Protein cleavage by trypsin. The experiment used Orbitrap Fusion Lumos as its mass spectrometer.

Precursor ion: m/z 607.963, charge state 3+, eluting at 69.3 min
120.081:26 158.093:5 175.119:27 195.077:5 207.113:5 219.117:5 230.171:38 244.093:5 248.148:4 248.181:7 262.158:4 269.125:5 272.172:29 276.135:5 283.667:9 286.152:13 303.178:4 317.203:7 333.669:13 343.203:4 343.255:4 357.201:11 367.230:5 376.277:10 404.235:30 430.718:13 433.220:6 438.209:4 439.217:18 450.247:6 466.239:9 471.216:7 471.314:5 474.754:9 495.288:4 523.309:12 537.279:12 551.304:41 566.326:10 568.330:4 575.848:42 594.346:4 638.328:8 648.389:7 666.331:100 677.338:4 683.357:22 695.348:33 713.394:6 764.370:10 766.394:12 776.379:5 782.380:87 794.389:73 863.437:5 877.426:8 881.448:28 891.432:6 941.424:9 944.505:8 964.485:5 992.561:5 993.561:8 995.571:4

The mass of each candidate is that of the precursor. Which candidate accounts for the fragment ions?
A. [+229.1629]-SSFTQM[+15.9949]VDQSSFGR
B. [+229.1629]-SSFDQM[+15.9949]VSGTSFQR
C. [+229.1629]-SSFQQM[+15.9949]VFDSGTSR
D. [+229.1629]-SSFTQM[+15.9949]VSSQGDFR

Final answer: B, [+229.1629]-SSFDQM[+15.9949]VSGTSFQR. Matching the b and y ions to the spectrum gives 5 for A, 14 for B, 4 for C and 4 for D.

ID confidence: 0.99
Ion assignments:
ion	m/z
immonium F	120.081
y1-NH3	158.093
y1	175.119
cleaved tag	230.171
DQ internal	244.093
FQ internal	276.135
y2-NH3	286.152
y2	303.178
b1	317.203
b2	404.235
y3-NH3	433.220
y3	450.247
a3	523.309
y4	537.279
b3	551.304
y5	638.328
b4	666.331
y6-H2O	677.338
y6	695.348
y7-H2O	764.370
a5	766.394
b5-H2O	776.379
y7	782.380
b5	794.389
y8-H2O	863.437
b6-CH4SO	877.426
y8	881.448
b6	941.424
y9-CH4SO	964.485